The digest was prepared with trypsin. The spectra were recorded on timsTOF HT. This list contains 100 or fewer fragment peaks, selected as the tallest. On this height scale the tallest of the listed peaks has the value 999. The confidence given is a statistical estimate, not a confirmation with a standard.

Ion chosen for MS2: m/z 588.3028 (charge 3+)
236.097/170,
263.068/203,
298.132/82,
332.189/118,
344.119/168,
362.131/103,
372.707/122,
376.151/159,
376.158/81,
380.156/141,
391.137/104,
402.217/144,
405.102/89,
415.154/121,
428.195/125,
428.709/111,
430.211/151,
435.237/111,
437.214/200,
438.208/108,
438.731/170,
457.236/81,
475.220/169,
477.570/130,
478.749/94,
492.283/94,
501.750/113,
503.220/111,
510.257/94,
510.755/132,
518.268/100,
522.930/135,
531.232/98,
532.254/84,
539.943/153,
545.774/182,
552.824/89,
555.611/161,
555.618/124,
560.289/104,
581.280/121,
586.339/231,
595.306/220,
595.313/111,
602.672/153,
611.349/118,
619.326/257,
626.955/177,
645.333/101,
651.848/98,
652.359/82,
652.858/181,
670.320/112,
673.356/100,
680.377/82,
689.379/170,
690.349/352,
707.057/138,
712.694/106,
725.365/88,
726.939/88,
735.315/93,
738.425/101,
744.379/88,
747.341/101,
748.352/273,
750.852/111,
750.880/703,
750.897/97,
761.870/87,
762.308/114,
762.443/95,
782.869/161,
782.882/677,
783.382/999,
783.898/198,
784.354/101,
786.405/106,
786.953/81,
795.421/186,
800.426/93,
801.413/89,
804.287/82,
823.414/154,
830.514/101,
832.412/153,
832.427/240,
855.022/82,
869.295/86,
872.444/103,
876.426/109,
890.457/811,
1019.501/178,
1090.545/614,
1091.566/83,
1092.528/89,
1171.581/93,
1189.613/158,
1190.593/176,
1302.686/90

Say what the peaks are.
{"690.349": "y5", "402.217": "y6(2+)", "890.457": "y7", "1019.501": "y8", "510.257": "y8(2+)", "1090.545": "y9", "545.774": "y9(2+)", "1189.613": "y10", "595.306": "y10(2+)", "1302.686": "y11", "651.848": "y11(2+)", "725.365": "y12(2+)", "782.882": "y13(2+)", "832.412": "y14(2+)", "673.356": "b6", "744.379": "b13(2+)", "786.405": "y6-17", "872.444": "y7-18", "437.214": "y7-17(2+)", "501.750": "y8-17(2+)", "1171.581": "y10-18", "750.880": "y13-64(2+)", "823.414": "y14-18(2+)", "376.151": "DM(+15.99)I internal", "475.220": "VDM(+15.99)I internal", "783.382": "y13(2+) iso1"}

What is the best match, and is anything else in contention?
VVDM(+15.99)IVAESLEEREK (0.99)